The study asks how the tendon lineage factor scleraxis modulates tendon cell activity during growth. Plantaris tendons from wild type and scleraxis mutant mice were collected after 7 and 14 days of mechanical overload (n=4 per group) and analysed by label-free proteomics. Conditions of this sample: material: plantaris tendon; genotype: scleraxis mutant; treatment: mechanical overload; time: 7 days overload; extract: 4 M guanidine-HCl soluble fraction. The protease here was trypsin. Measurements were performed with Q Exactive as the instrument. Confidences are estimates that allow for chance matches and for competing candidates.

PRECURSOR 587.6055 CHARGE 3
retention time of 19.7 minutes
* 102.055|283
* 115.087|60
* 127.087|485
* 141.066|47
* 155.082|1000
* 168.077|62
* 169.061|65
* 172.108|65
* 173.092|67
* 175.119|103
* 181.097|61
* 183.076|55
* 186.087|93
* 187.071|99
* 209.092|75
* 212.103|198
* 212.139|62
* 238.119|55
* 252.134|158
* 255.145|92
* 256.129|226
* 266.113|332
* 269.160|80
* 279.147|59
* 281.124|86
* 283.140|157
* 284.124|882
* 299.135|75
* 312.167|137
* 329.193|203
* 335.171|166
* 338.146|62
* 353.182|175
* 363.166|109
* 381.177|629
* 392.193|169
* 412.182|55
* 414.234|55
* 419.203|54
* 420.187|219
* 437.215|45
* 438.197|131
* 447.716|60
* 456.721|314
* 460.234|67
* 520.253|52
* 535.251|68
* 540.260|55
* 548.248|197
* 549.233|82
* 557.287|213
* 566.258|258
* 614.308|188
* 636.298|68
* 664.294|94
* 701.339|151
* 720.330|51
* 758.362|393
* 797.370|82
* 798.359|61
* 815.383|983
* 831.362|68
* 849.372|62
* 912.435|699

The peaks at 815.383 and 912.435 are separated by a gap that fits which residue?
Observed 97.052, residue mass 97.053, matched to proline (P).

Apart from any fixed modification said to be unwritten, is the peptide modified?
Nope.

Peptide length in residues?
Peptide length = 19 residues.

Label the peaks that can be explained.
155.082 is GP internal | 815.383 is y9 | 284.124 is PGE internal | 912.435 is y10 | 381.177 is PPGE internal | 127.087 is GP-CO internal | 758.362 is y8 | 266.113 is b3-NH3 | 456.721 is y10++ | 102.055 is E immonium | 566.258 is b6 | 420.187 is b5-NH3 | 557.287 is y5 | 329.193 is y3 | 212.103 is PGG internal | 548.248 is b6-H2O | 614.308 is y6 | 252.134 is GPP internal | 283.140 is b3 | 701.339 is y7 | 312.167 is y3-NH3 | 438.197 is PGEPG internal | 363.166 is b4-NH3 | 175.119 is y1 | 187.071 is GE internal | 186.087 is b2 | 255.145 is a3 | 549.233 is b6-NH3 | 797.370 is y9-H2O | 299.135 is PGGS internal | 535.251 is PPGEPG internal | 831.362 is b9-H2O | 460.234 is y4 | 169.061 is b2-NH3 | 168.077 is b2-H2O | 849.372 is b9 | 798.359 is y9-NH3 | 447.716 is y10-H2O++ | 279.147 is y5++ | 540.260 is y5-NH3 | 419.203 is b5-H2O | 720.330 is b8 | 437.215 is b5

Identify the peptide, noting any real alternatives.
QGPPGEPGEPGGSGPMGPR
Conf.: 99%

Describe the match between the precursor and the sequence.
Against the calculated m/z of 587.6055, the error is -0.1 ppm.

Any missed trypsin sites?
No, none.